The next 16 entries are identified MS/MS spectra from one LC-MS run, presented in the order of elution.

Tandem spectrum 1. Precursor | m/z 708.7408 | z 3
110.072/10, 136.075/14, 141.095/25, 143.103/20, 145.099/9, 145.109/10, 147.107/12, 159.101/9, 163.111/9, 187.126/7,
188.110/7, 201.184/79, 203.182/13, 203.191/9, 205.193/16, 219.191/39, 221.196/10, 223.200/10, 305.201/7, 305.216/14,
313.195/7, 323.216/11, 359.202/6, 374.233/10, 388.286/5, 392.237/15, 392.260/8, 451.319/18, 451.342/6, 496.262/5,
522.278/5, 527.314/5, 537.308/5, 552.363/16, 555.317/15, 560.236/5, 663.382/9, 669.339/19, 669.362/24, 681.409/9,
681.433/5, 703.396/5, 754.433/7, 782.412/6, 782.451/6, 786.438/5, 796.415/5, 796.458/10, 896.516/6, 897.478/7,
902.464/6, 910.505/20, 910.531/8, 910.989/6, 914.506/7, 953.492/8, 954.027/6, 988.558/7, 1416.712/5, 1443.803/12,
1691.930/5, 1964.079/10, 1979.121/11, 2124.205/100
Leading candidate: [iTRAQ8plex]-SYNLNK[iTRAQ8plex]DETK[iTRAQ8plex]
Probability correct: 99%
Close rivals: n/a
Fragment ions: y_1+ (451.319) | y_2+ (552.363) | y_3+ (681.409) | b_1+ (392.237) | b_2+ (555.317) | b_3+ (669.362) | b_7+ (1443.803) | y_6-NH3++ (663.382) | a_2+ (527.314) | precursor+ (2124.205) | immonium Y (136.075) | whole tag (305.216)

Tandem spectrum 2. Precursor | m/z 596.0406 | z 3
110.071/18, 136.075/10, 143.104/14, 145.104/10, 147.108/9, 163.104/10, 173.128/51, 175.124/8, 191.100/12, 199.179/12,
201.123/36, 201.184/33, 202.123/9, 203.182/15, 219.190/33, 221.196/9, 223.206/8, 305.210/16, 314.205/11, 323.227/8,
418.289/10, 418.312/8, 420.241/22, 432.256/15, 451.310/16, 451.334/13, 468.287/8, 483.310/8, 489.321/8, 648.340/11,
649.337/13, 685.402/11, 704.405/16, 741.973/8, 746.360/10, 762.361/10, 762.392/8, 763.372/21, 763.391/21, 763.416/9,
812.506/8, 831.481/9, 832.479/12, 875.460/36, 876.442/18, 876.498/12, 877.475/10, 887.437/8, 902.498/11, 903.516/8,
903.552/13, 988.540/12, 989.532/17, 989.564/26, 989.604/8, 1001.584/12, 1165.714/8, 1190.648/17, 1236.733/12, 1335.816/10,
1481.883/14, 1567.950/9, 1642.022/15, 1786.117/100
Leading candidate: [iTRAQ8plex]-DK[iTRAQ8plex]IEAAVK[iTRAQ8plex]
Probability correct: 90%
Close rivals: n/a
Fragment ions: y_1+ (451.310) | b_1+ (420.241) | b_3++ (483.310) | b_5+ (1165.714) | b_6+ (1236.733) | b_7+ (1335.816) | precursor+ (1786.117) | whole tag (305.210)

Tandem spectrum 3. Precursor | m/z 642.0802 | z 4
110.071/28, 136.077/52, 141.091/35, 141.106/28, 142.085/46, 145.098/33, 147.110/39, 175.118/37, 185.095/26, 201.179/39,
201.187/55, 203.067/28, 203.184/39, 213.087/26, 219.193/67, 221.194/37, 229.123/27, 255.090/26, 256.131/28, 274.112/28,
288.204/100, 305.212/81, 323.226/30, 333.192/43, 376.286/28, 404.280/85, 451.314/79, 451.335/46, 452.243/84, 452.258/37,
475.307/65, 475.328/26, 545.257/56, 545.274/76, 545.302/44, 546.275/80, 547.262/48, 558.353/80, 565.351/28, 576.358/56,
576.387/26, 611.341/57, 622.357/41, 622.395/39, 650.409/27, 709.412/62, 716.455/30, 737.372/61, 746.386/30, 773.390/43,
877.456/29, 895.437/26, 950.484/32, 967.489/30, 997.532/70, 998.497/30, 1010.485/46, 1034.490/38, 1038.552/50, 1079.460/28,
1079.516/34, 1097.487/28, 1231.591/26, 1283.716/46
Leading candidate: [iTRAQ8plex]-M[Oxidation]VGESADSVTATVGSGSSGNK[iTRAQ8plex]
Probability correct: 99%
Close rivals: n/a
Fragment ions: y_1+ (451.314) | y_2+ (565.351) | y_3+ (622.395) | y_4+ (709.412) | y_8+ (997.532) | b_1+ (452.243) | b_4+ (737.372) | b_6+ (895.437) | b_7+ (1010.485) | b_8+ (1097.487) | b_6-H2O+ (877.456) | b_8-H2O+ (1079.516) | whole tag (305.212)

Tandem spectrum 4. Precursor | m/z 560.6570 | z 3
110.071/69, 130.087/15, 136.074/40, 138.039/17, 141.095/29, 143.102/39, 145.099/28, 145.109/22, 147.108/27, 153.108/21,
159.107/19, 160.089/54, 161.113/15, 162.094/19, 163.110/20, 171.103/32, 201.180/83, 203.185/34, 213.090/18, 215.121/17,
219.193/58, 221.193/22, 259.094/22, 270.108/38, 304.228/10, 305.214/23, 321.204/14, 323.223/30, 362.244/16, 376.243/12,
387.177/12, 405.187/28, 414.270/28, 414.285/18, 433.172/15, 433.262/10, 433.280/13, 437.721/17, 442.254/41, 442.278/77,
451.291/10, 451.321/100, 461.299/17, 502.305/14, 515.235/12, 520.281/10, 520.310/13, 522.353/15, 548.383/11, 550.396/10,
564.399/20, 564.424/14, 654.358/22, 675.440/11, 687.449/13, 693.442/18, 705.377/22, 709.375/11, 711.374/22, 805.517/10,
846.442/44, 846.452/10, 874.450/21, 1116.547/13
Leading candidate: [iTRAQ8plex]-HPDGYIEIK[iTRAQ8plex]
Probability correct: 90%
Close rivals: [iTRAQ8plex]-HPDGYLEIK[iTRAQ8plex] (confidence 10%)
These differ only by I and L, which have the same mass.
Fragment ions, assuming the first: y_1+ (451.321) | y_2+ (564.399) | y_3+ (693.442) | b_1+ (442.278) | b_3+ (654.358) | b_4+ (711.374) | b_5+ (874.450) | b_5++ (437.721) | b_7+ (1116.547) | y_3-H2O+ (675.440) | a_1+ (414.270) | a_5+ (846.442) | PDG internal (270.108) | PDGY internal (433.172) | immonium H (110.071) | immonium Y (136.074) | whole tag (305.214)

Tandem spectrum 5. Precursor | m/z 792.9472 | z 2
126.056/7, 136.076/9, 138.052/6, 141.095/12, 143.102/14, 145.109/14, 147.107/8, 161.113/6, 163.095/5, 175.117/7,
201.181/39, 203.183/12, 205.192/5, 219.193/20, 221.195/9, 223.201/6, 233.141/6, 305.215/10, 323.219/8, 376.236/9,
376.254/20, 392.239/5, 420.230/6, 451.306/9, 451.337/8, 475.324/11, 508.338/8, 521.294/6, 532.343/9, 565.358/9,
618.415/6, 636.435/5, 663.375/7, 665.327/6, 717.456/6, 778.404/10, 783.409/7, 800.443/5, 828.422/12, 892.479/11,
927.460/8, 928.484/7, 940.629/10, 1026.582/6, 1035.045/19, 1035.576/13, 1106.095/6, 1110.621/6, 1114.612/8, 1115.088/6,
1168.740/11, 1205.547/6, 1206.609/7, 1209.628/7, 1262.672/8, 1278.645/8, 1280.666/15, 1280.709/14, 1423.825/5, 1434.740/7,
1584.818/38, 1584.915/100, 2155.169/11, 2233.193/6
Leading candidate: [iTRAQ8plex]-AVGMDLEGGK[iTRAQ8plex]
Probability correct: 90%
Close rivals: n/a
Fragment ions: y_2+ (508.338) | y_3+ (565.358) | y_9+ (1209.628) | b_1+ (376.254) | b_2+ (475.324) | b_3+ (532.343) | b_4+ (663.375) | b_5+ (778.404)

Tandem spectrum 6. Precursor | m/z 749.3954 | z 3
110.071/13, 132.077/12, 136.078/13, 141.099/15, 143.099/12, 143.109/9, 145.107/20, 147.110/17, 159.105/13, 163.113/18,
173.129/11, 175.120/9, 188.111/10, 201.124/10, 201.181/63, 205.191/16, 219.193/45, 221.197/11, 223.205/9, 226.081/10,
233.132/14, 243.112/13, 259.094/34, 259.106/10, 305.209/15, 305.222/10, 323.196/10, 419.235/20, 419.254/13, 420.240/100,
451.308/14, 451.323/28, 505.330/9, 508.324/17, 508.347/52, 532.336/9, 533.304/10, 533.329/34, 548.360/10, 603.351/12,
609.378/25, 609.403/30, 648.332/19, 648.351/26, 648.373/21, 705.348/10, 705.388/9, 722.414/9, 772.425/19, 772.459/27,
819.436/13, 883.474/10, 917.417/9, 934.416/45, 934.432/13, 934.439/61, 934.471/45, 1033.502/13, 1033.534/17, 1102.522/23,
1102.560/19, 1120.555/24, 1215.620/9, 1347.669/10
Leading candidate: [iTRAQ8plex]-DINGNDVSLNQYTGK[iTRAQ8plex]
Probability correct: 90%
Close rivals: n/a
Fragment ions: y_1+ (451.323) | y_2+ (508.347) | y_4+ (772.459) | b_1+ (420.240) | b_2+ (533.329) | y_9-H2O++ (648.373) | b_9-NH3+ (1215.620) | a_2+ (505.330) | immonium Y (136.078)

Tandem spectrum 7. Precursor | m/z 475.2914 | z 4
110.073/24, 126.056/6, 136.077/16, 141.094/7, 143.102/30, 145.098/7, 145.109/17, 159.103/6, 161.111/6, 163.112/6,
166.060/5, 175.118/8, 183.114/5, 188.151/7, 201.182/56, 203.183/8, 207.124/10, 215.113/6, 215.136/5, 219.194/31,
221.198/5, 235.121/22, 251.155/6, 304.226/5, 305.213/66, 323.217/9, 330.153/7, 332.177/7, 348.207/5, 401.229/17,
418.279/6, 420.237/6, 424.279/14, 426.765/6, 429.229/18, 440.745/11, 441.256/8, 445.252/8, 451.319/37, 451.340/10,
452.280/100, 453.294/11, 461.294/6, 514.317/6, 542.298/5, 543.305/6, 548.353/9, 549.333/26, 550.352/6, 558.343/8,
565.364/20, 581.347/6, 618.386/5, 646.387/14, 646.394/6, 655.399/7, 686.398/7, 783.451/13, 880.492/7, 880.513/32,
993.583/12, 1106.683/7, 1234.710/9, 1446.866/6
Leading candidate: [iTRAQ8plex]-FPPPHIIQVNK[iTRAQ8plex]
Probability correct: 99%
Close rivals: n/a
Fragment ions: y_1+ (451.319) | y_2+ (565.364) | y_5++ (453.294) | y_10+ (1446.866) | b_1+ (452.280) | b_2+ (549.333) | b_3+ (646.387) | b_5+ (880.492) | b_5++ (440.745) | b_6+ (993.583) | b_7+ (1106.683) | b_8+ (1234.710) | a_1+ (424.279) | a_3+ (618.386) | PPHI internal (445.252) | PPHII internal (558.343) | PPHIIQ internal (686.398) | immonium H (110.073) | whole tag (305.213)

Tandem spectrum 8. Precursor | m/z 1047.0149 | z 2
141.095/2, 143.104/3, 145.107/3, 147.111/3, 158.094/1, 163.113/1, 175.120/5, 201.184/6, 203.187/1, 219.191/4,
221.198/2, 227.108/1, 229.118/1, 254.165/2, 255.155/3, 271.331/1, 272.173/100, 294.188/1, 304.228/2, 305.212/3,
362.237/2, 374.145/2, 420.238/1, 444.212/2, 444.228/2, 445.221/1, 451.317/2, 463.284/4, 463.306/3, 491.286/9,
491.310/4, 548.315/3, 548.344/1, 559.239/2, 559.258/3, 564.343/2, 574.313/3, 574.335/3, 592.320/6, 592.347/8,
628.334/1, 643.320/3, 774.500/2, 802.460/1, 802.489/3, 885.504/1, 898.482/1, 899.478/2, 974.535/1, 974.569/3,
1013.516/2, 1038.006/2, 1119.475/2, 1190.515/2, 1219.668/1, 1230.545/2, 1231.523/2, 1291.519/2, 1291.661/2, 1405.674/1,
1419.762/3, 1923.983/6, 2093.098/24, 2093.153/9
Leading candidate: [iTRAQ8plex]-WTPITASSAAEDDGDPR
Probability correct: 99%
Close rivals: n/a
Fragment ions: y_1+ (175.120) | y_2+ (272.173) | y_4+ (444.228) | y_5+ (559.239) | y_11+ (1119.475) | y_12+ (1190.515) | y_13+ (1291.519) | b_1+ (491.286) | b_2+ (592.347) | b_4+ (802.489) | b_6+ (974.569) | b_9+ (1219.668) | b_11+ (1419.762) | y_1-NH3+ (158.094) | y_2-H2O+ (254.165) | b_2-H2O+ (574.335) | b_5-H2O+ (885.504) | a_1+ (463.306) | a_2+ (564.343) | precursor-H2O++ (1038.006) | whole tag (305.212)

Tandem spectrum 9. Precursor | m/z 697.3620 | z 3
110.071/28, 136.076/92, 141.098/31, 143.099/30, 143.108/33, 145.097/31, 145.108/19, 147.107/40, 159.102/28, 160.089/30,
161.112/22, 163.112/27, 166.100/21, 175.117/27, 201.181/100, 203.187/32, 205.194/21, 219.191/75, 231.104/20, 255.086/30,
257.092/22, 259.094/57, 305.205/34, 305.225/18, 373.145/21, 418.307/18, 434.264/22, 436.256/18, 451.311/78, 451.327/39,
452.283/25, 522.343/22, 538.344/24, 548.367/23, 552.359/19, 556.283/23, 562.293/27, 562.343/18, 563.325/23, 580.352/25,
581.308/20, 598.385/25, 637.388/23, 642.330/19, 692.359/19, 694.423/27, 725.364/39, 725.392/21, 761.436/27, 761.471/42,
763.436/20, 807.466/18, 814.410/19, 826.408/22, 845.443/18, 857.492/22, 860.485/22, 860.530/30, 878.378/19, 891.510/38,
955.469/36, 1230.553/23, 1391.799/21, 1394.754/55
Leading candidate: [iTRAQ8plex]-EAGYTEQM[Oxidation]VYK[iTRAQ8plex]F
Probability correct: 90%
Close rivals: n/a
Fragment ions: y_2+ (598.385) | y_3+ (761.436) | y_4+ (860.530) | b_4+ (725.364) | b_6+ (955.469) | b_8+ (1230.553) | immonium Y (136.076)

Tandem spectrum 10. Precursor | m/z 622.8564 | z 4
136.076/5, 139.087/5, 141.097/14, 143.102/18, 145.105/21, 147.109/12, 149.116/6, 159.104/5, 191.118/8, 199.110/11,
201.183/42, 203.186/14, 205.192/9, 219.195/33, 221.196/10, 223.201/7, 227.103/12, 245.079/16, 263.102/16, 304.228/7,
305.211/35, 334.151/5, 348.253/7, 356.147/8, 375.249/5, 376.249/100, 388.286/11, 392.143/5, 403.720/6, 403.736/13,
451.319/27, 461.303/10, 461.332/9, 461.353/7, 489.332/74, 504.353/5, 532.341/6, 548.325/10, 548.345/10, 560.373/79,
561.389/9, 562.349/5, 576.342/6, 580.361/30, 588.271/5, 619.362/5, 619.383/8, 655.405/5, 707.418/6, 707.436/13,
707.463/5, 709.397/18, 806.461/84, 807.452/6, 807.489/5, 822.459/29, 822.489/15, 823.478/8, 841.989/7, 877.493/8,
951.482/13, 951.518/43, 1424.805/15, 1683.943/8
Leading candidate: [iTRAQ8plex]-AIAFDEIDK[iTRAQ8plex]APEEK[iTRAQ8plex]
Probability correct: 99%
Close rivals: n/a
Fragment ions: y_1+ (451.319) | y_2+ (580.361) | y_3+ (709.397) | y_4+ (806.461) | y_4++ (403.736) | y_5+ (877.493) | y_6++ (655.405) | y_7+ (1424.805) | b_1+ (376.249) | b_2+ (489.332) | b_3+ (560.373) | b_4+ (707.436) | b_5+ (822.459) | b_6+ (951.518) | b_10++ (841.989) | y_2-H2O+ (562.349) | a_1+ (348.253) | a_2+ (461.332) | PE-CO internal (199.110) | PE internal (227.103) | FD internal (263.102) | PEE internal (356.147) | FDE internal (392.143) | whole tag (305.211)

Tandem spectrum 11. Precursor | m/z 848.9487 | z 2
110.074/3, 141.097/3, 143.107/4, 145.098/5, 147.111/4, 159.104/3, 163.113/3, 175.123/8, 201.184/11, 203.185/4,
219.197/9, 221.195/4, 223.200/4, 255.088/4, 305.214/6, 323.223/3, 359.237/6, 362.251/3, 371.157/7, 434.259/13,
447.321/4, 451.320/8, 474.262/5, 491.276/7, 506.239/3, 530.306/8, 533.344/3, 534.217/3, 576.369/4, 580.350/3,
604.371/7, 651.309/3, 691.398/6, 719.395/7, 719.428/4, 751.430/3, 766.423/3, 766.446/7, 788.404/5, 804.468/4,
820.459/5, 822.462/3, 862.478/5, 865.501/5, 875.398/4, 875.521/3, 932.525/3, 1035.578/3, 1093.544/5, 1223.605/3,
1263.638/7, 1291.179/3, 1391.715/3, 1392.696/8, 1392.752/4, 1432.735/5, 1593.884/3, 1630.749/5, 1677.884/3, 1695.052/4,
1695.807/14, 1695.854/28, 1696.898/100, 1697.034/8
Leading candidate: [iTRAQ8plex]-EGIFASGAADDAIR
Probability correct: 99%
Close rivals: n/a
Fragment ions: y_3+ (359.237) | y_4+ (474.262) | y_8+ (788.404) | y_11+ (1093.544) | y_13+ (1263.638) | b_1+ (434.259) | b_2+ (491.276) | b_3+ (604.371) | b_4+ (751.430) | b_5+ (822.462) | b_10+ (1223.605) | b_5-H2O+ (804.468) | a_3+ (576.369) | whole tag (305.214)

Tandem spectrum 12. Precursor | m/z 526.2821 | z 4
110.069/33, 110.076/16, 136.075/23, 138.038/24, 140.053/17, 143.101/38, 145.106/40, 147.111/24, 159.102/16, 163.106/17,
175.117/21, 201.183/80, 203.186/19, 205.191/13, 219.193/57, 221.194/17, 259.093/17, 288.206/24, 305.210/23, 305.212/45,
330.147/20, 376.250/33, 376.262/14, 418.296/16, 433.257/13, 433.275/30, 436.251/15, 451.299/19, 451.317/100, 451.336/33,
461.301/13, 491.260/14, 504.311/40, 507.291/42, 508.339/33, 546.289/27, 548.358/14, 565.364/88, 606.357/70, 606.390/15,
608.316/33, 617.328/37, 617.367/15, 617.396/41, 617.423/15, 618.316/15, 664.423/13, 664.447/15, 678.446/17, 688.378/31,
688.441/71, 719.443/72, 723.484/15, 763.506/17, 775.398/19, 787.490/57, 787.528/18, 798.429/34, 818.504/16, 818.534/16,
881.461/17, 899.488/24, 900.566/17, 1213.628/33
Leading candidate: [iTRAQ8plex]-LQHDTISDISAAEELR
Probability correct: 90%
Close rivals: n/a
Fragment ions: y_1+ (175.117) | y_2+ (288.206) | y_4+ (546.289) | y_5+ (617.328) | y_7+ (775.398) | b_1+ (418.296) | b_4+ (798.429) | b_5+ (899.488) | b_5-H2O+ (881.461) | immonium H (110.069) | whole tag (305.212)

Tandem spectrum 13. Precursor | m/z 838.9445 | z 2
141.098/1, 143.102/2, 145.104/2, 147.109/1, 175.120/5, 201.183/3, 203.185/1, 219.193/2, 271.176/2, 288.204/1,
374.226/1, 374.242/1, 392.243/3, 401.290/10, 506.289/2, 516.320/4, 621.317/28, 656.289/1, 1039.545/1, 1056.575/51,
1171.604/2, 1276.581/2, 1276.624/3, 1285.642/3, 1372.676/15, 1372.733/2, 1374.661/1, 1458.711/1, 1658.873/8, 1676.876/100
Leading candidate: [iTRAQ8plex]-SNDPNSLEDILR
Probability correct: 99%
Close rivals: n/a
Fragment ions: y_1+ (175.120) | y_2+ (288.204) | y_3+ (401.290) | y_4+ (516.320) | y_9+ (1056.575) | y_10+ (1171.604) | y_11+ (1285.642) | b_1+ (392.243) | b_2+ (506.289) | b_3+ (621.317) | y_2-NH3+ (271.176) | y_9-NH3+ (1039.545) | b_10-NH3+ (1372.676) | precursor+ (1676.876) | PNSLED internal (656.289)

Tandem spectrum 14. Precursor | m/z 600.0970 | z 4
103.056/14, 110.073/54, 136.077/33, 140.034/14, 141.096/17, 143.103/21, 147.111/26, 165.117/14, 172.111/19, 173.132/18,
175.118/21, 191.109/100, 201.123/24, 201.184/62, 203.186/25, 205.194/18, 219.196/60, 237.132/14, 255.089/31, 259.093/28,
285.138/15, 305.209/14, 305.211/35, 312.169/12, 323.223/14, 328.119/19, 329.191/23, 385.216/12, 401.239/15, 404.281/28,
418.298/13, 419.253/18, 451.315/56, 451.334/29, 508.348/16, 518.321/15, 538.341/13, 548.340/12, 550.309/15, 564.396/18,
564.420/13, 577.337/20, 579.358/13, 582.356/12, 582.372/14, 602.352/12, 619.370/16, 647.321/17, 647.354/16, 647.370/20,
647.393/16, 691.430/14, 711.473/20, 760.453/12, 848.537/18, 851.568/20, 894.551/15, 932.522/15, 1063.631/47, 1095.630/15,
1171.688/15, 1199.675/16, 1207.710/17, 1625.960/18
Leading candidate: [iTRAQ8plex]-VNELTGGASLASNIALMK[iTRAQ8plex]
Probability correct: 90%
Close rivals: n/a
Fragment ions: y_1+ (451.315) | y_2+ (582.356) | b_1+ (404.281) | b_2+ (518.321) | b_3+ (647.370) | b_4+ (760.453) | y_7-NH3+ (1063.631) | a_3+ (619.370) | whole tag (305.211)

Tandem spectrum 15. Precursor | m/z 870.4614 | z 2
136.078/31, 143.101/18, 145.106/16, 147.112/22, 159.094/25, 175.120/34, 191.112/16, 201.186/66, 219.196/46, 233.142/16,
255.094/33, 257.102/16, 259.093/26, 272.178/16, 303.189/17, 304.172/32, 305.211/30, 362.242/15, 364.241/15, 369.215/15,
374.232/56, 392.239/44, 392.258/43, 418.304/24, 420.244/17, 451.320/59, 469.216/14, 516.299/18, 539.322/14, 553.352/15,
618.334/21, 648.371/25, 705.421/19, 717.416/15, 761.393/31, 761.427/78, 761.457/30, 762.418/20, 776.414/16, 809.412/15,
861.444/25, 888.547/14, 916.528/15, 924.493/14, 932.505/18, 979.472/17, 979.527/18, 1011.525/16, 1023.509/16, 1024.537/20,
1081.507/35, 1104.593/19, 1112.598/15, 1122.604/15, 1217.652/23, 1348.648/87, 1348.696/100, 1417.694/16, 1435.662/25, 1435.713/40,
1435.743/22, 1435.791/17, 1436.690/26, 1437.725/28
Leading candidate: [iTRAQ8plex]-SPEVFDWMVGIR
Probability correct: 90%
Close rivals: n/a
Fragment ions: y_1+ (175.120) | y_6+ (761.427) | y_8+ (1023.509) | y_11+ (1348.696) | b_1+ (392.239) | b_3+ (618.334) | b_4+ (717.416) | precursor-H2O++ (861.444) | immonium W (159.094)

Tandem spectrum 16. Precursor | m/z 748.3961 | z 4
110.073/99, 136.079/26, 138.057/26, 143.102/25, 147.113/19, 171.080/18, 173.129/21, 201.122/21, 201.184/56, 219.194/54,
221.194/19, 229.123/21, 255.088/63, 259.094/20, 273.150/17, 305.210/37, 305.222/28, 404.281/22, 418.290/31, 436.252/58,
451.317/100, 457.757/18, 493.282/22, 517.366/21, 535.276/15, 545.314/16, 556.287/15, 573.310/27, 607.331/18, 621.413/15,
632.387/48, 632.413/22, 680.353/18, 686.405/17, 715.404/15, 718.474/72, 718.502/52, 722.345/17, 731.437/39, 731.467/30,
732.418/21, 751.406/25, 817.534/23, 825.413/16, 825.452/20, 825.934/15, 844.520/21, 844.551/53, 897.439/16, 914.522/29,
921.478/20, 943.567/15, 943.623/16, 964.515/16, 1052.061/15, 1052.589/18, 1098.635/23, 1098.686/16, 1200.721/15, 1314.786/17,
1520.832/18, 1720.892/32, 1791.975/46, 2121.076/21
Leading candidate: [iTRAQ8plex]-MHLIDALHGLDEAALESHVNITSLS
Probability correct: 90%
Close rivals: n/a
Fragment ions: b_1+ (436.252) | b_2+ (573.310) | b_3+ (686.405) | b_5+ (914.522) | b_5++ (457.757) | b_6++ (493.282) | b_7+ (1098.635) | b_11+ (1520.832) | b_13+ (1720.892) | b_17+ (2121.076) | y_2-H2O+ (201.122) | y_7-H2O+ (715.404) | b_17-H2O++ (1052.061) | a_2+ (545.314) | immonium H (110.073)
Likely also present: [iTRAQ8plex]-IVDVLVEQNIVPGIK[iTRAQ8plex] [z=3] - y_1+ (451.317) | b_2+ (517.366) | y_4+ (718.474) | b_4+ (731.467) | b_5+ (844.551) | b_8+ (1200.721)

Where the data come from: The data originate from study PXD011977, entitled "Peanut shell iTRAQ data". Species: Arachis hypogaea. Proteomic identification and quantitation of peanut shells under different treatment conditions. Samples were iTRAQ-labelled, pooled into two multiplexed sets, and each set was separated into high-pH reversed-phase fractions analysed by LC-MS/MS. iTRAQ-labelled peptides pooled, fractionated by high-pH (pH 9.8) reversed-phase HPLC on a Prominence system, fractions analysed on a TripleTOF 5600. The sample: run type: fraction series; material: shell; extract: high-pH reversed-phase peptide fraction; itraq channels: mixed treatment conditions. Cleavage enzyme: trypsin. The peptides were measured on TripleTOF 5600.